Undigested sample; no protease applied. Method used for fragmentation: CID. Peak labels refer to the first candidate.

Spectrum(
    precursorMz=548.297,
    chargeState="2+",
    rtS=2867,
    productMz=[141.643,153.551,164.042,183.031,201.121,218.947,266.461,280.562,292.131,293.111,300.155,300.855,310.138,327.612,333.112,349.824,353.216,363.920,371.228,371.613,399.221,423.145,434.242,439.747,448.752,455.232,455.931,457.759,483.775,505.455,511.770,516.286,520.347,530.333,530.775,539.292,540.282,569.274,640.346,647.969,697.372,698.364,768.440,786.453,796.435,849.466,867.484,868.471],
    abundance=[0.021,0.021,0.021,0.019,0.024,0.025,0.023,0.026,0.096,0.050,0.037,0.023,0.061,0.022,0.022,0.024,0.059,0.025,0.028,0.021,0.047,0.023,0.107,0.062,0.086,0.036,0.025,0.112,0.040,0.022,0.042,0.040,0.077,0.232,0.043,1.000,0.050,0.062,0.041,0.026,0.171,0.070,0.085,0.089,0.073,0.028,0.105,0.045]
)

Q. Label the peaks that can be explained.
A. 539.292 (precursor-H2O++) | 697.372 (y5) | 457.759 (b8++) | 434.242 (y7++) | 867.484 (y7) | 292.131 (y2-H2O) | 786.453 (b7) | 448.752 (b8-H2O++) | 768.440 (b7-H2O) | 796.435 (y6) | 569.274 (y4) | 310.138 (y2) | 293.111 (y2-NH3) | 399.221 (b4) | 640.346 (b6-H2O) | 483.775 (y8++) | 300.155 (b3) | 371.228 (a4) | 201.121 (a2)

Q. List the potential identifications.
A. EVAVKMKQY
Match confidence: 0.99